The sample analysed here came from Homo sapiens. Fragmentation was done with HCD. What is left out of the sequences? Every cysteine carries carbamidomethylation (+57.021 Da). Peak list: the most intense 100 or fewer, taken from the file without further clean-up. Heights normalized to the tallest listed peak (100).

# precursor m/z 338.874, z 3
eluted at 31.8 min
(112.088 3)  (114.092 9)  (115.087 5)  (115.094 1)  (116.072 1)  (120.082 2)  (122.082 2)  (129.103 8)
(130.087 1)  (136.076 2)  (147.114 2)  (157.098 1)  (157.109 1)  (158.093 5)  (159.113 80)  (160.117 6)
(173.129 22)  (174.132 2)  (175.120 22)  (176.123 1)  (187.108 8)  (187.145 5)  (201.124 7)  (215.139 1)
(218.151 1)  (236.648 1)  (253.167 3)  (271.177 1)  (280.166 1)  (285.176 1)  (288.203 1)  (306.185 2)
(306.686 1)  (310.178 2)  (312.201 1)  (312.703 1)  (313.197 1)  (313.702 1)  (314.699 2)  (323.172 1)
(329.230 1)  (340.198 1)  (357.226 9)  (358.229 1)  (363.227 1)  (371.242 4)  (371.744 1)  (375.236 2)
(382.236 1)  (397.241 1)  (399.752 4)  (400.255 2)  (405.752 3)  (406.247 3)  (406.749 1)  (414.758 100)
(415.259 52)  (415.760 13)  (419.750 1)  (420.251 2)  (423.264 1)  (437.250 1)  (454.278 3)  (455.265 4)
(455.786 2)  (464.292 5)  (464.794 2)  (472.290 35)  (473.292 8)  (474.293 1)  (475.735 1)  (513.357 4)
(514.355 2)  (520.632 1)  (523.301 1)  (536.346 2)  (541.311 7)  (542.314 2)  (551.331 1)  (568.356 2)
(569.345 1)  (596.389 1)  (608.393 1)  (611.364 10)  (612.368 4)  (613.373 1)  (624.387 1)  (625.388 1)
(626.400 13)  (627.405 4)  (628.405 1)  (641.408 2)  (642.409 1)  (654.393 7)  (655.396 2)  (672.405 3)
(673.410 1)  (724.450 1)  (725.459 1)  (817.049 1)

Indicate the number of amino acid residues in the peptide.
Peptide length = 9 residues.

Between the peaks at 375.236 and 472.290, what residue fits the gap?
The gap is 97.054, which matches proline (P), residue mass 97.053.

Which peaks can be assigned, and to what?
175.120 (y1+); 288.203 (y2+); 375.236 (y3+); 472.290 (y4+); 236.648 (y4++); 314.699 (y5++); 371.242 (y6++); 414.758 (y7++); 464.292 (y8++); 187.108 (b2+); 157.109 (y1-H2O+); 158.093 (y1-NH3+); 271.177 (y2-NH3+); 357.226 (y3-H2O+); 454.278 (y4-H2O+); 455.265 (y4-NH3+); 611.364 (y5-NH3+); 306.185 (y5-NH3++); 724.450 (y6-NH3+); 405.752 (y7-H2O++); 406.247 (y7-NH3++); 159.113 (a2+); 173.129 (internal SL-CO); 201.124 (internal SL); 112.088 (R-NH3 immonium); 160.117 (a2+ iso1); 174.132 (internal SL-CO iso1); 176.123 (y1+ iso1); 306.686 (y5-NH3++ iso1); 358.229 (y3-H2O+ iso1); 371.744 (y6++ iso1); 406.749 (y7-NH3++ iso1); 415.259 (y7++ iso1); 415.760 (y7++ iso2); 464.794 (y8++ iso1); 473.292 (y4+ iso1); 474.293 (y4+ iso2); 612.368 (y5-NH3+ iso1); 613.373 (y5-NH3+ iso2)

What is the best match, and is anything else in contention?
SVSLRPSIR
Estimated probability: 99%
Other possibilities: none in contention

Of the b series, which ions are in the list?
b2.

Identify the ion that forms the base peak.
m/z 414.758 is due to y7++, that is, the last 7 residues (SLRPSIR), charge 2+.